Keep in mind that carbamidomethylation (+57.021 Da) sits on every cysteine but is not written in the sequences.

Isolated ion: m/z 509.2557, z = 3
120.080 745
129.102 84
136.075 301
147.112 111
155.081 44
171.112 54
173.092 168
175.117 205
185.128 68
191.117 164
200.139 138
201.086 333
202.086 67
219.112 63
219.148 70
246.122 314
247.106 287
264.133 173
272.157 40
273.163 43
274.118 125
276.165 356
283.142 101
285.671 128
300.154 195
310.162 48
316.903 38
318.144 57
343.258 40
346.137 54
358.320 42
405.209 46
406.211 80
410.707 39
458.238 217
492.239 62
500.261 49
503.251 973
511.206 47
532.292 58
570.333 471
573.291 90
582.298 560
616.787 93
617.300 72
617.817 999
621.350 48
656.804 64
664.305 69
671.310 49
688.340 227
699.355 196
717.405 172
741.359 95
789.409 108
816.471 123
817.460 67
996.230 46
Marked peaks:
175.117	y1 +R
276.165	y2 +T
405.209	y3 +E
688.340	y5 +PW
458.238	y7++ +AR
582.298	y9++ +FT
617.817	y10++ +A
699.355	y11++ +Y
671.310	y5-NH3
500.261	y8-NH3++
573.291	y9-H2O++
274.118	b2-H2O
346.137	b3-NH3
664.305	b6-H2O
410.707	b7-H2O++
616.787	b10-H2O++
264.133	a2
503.251	precursor-H2O+++
155.081	internal-TA-H2O
173.092	internal-TA
191.117	internal-AF-CO
219.112	internal-AF
120.080	Imm-F
136.075	Imm-Y
Proposed sequence: QYAFTARPWETR
How sure: confident
Modifications: none; Calculated monoisotopic mass: 1524.7474 Da; Cleavages seen: 8 of 11; Protein's organism: Caenorhabditis elegans

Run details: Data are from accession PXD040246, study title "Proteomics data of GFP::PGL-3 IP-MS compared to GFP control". The sample material stems from Caenorhabditis elegans. Experimental condition: material: embryos; treatment: heat stress (26 °C); extract: GFP-Trap immunoprecipitation. The sample was digested using trypsin. Instrument: Orbitrap Exploris 480; fragmentation: HCD.